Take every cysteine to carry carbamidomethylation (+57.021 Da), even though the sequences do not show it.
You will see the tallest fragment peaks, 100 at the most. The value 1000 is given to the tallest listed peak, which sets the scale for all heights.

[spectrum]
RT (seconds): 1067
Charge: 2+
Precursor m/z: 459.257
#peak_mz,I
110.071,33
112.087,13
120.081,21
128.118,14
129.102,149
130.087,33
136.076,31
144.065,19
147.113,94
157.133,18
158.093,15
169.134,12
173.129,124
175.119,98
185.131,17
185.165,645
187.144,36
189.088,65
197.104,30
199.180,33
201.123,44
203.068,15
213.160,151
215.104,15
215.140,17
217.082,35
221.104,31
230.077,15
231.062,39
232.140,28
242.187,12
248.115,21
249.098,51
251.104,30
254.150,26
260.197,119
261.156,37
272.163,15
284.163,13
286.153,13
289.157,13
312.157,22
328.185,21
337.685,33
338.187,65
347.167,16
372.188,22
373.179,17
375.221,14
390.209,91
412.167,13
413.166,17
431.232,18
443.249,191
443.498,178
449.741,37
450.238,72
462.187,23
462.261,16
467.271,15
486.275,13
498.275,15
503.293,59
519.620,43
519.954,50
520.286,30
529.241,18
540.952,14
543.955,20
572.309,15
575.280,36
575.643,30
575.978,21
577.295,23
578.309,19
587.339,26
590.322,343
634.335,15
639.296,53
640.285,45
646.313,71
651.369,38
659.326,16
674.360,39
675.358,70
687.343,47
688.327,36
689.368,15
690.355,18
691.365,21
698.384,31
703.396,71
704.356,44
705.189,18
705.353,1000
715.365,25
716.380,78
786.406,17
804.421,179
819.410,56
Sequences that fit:
#1 LVDSLSQR - 99%
Calculated mass: 916.4978 Da
Explained intensity: 50%
Bonds covered: 6 of 7
Source protein: Septin-9 (Septin9, Q80UG5)
Protein positions: 77-84
Observed mass: 916.499 Da
Order taken from the database: S6-Q7
Labelled peaks: 175.119 is y1; 390.209 is y3; 503.293 is y4; 590.322 is y5; 705.353 is y6; 804.421 is y7; 213.160 is b2; 328.185 is b3; 158.093 is y1-17; 286.153 is y2-17; 373.179 is y3-17; 687.343 is y6-18; 688.327 is y6-17; 786.406 is y7-18; 185.165 is a2; 173.129 is int. SL-28; 201.123 is int. SL; 203.068 is int. DS; 215.104 is int. VD; 112.087 is R-17 immonium

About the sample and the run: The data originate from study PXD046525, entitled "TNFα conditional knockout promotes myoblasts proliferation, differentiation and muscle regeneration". The sample analysed here came from Mus musculus. The protease used was trypsin. The spectra come from Orbitrap Exploris 480, and fragmentation was by HCD.